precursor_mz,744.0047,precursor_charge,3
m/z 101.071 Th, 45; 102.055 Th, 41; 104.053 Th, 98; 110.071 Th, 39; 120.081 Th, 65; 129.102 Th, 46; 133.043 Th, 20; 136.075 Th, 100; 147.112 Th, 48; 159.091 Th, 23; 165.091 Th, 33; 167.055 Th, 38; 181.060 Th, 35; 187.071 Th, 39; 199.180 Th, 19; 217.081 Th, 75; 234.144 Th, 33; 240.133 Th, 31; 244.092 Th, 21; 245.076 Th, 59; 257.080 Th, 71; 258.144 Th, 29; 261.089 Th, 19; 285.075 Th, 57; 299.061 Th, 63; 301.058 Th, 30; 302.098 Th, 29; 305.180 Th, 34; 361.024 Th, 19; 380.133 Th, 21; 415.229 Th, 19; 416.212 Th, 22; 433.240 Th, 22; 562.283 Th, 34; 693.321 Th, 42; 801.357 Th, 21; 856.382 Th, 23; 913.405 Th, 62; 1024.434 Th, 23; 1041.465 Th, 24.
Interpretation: DEGEGSLLLGSMQGYMEQASK (99%)
Modifications: none; Molecular formula: C92H148N24O36S2; Mass error: -0.3 ppm; Intensity explained: 66%; Bond coverage: 12 of 20; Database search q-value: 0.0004; Protein match: Apolipoprotein C-III (Apoc3, P06759); Location: 21-41; Termini: one end was not made by the enzyme
Ions assigned: [(101.071, "imm(Q)"), (102.055, "imm(E)"), (104.053, "imm(M)"), (129.102, "y1-H2O"), (136.075, "imm(Y)"), (147.112, "y1"), (187.071, "internal EG"), (217.081, "a2"), (234.144, "y2"), (240.133, "internal GSL-H2O"), (244.092, "internal GEG"), (245.076, "b2"), (258.144, "internal GSL"), (261.089, "internal ME"), (302.098, "b3"), (305.180, "y3"), (415.229, "y4-H2O"), (416.212, "y4-NH3"), (433.240, "y4"), (562.283, "y5"), (693.321, "y6"), (801.357, "b8"), (856.382, "y7"), (913.405, "y8"), (1024.434, "y9-NH3"), (1041.465, "y9")]

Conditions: The analysed material came from Rattus norvegicus. Sample conditions: method: nanoLC-MS/MS, data-dependent acquisition, label-free. The sample was digested using trypsin.